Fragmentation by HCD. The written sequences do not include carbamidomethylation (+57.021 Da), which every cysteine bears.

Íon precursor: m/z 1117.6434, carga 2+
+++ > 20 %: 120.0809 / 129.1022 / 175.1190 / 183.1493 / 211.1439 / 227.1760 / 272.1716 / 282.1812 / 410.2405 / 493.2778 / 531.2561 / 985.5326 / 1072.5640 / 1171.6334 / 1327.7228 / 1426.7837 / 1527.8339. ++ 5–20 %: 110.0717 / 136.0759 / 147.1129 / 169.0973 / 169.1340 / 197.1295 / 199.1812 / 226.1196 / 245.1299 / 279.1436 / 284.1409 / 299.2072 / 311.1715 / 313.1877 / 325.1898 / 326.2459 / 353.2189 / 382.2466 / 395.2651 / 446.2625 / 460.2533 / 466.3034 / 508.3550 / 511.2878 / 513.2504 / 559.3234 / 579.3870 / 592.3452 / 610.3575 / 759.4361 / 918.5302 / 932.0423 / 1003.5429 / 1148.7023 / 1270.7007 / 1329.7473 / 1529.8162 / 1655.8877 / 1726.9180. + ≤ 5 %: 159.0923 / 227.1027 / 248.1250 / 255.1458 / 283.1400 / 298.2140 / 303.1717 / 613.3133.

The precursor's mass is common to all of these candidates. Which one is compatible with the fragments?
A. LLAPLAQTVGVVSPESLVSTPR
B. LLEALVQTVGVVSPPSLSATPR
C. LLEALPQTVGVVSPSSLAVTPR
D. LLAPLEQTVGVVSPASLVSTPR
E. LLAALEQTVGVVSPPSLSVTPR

Result: A, LLAPLAQTVGVVSPESLVSTPR. b and y ions matched in the spectrum: 18 for A, 3 for B, 3 for C, 10 for D and 6 for E.

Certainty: 99%
What each peak is:
* 169.10 = internal-AP
* 175.12 = y1
* 183.15 = internal-PL-CO
* 199.18 = a2
* 211.14 = internal-PL
* 227.10 = internal-PE
* 227.18 = b2
* 255.15 = y2-NH3
* 272.17 = y2
* 282.18 = internal-LAP
* 298.21 = b3
* 313.19 = internal-LAQ
* 353.22 = internal-APLA
* 395.27 = b4
* 410.24 = internal-PLAQ
* 460.25 = y4
* 508.36 = b5
* 511.29 = internal-PLAQT
* 559.32 = y5
* 579.39 = b6
* 610.36 = internal-PLAQTV
* 759.44 = y7
* 985.53 = y9
* 1072.56 = y10
* 1171.63 = y11
* 1270.70 = y12
* 1327.72 = y13
* 1426.78 = y14
* 1527.83 = y15
* 1655.89 = y16